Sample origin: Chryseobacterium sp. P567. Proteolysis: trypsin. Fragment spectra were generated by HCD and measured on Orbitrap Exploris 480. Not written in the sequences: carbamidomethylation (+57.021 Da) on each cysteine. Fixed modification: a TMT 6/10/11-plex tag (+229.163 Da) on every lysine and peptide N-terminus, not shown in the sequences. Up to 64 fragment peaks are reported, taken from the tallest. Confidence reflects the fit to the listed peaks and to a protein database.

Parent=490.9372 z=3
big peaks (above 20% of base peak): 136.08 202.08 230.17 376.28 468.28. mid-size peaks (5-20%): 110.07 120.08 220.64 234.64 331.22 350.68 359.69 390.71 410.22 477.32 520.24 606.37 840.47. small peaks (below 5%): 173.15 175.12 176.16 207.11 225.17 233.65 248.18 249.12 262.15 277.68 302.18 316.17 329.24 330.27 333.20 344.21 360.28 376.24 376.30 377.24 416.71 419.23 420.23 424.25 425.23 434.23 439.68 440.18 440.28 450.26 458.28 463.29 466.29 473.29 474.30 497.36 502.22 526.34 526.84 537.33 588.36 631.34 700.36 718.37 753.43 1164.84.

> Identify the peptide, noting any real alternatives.
THYSFETK
Probability: 0.99
Other candidates: -

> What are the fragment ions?
110.07 imm. H, 120.08 imm. F, 136.08 imm. Y, 230.17 tag ion, 234.64 b2^2, 316.17 b3^2, 331.22 b1, 350.68 b4-H2O^2, 359.69 b4^2, 376.28 y1, 440.28 a2, 450.26 b2-H2O, 468.28 b2, 477.32 y2, 588.36 y3-H2O, 606.37 y3, 631.34 b3, 700.36 b4-H2O, 718.37 b4, 753.43 y4, 840.47 y5